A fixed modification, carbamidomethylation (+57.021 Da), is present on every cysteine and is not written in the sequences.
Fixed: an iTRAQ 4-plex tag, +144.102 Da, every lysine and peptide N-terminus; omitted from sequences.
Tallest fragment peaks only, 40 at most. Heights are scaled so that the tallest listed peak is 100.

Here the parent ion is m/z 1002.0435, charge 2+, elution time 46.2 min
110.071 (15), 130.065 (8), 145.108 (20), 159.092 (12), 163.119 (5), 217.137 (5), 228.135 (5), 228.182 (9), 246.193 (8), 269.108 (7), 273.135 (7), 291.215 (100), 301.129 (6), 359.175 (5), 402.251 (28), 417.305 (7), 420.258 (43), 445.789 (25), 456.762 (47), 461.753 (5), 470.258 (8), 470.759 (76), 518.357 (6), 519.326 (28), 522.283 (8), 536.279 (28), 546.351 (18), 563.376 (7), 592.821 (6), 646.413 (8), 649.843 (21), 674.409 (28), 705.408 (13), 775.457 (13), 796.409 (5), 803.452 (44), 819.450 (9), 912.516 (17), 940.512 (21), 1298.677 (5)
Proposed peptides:
* KEQEHMINWVEK - almost certain, 99%
PTMs: only the fixed ones | Formula: C81[13C]9H143N22[15N]3O24S | Calculated monoisotopic mass: 2002.0672 Da | Error: +2.6 ppm | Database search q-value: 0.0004
Peaks accounted for:
110.071  H immonium
145.108  whole tag
159.092  W immonium
228.135  int IN
269.108  int HM
273.135  int NW-CO
291.215  y1
301.129  int NW
359.175  int MIN
402.251  y2-H2O
417.305  b1
420.258  y2
518.357  a2
519.326  y3
536.279  b6++
546.351  b2
592.821  b7++
646.413  a3
649.843  b8++
674.409  b3
705.408  y4
775.457  a4
803.452  b4
819.450  y5
912.516  a5
940.512  b5
1298.677  b8

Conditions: Species sampled: Homo sapiens. Conditions of this sample: strain: HCT116; material: cells; health: colorectal cancer; itraq mix: metastatic clone (116, 117) vs non-metastatic parent clone (114, 115). Digestion was done with trypsin. Which instrument? LTQ Orbitrap Velos.